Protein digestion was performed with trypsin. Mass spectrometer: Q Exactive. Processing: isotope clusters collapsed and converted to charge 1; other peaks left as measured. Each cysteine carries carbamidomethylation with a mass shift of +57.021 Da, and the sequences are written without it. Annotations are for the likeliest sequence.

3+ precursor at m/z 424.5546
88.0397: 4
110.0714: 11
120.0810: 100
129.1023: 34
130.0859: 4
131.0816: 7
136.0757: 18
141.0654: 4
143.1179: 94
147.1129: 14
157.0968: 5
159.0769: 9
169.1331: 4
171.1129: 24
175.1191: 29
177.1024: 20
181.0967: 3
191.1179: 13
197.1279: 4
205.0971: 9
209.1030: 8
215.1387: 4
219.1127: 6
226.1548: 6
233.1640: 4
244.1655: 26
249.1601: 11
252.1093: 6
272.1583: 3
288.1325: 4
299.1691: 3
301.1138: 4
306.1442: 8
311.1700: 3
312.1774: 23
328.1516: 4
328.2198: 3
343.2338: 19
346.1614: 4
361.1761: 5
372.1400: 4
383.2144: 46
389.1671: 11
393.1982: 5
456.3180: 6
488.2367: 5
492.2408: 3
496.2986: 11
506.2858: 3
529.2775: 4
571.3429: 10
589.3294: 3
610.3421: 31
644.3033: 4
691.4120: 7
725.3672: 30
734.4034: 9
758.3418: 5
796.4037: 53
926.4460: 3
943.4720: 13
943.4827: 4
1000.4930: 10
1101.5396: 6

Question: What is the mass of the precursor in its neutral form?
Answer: 1270.642 Da, calculated as (m/z − 1.00728) × 3.

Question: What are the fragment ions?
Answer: 120.0810 [imm. F], 143.1179 [a2], 796.4037 [y7], 383.2144 [y3], 610.3421 [y5], 725.3672 [y6], 175.1191 [y1], 244.1655 [a3], 171.1129 [b2], 312.1774 [y2], 177.1024 [internal-GF-CO], 191.1179 [internal-FA-CO], 943.4720 [y8], 110.0714 [imm. H], 496.2986 [y4], 1000.4930 [y9], 205.0971 [internal-GF], 159.0769 [internal-TG], 306.1442 [internal-TGF], 209.1030 [internal-AH], 131.0816 [internal-TG-CO], 1101.5396 [y10], 219.1127 [internal-FA], 758.3418 [b8-H2O], 644.3033 [b7-H2O], 141.0654 [internal-TG-H2O], 88.0397 [imm. D], 197.1279 [internal-LT-H2O], 288.1325 [internal-TGF-H2O], 215.1387 [internal-LT], 529.2775 [b6-H2O], 301.1138 [internal-ADN], 272.1583 [b3], 299.1691 [internal-NLA], 311.1700 [b4-H2O], 492.2408 [y9-NH3^2], 926.4460 [y8-NH3]

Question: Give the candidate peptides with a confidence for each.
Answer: GLTGFADNLAHR 99%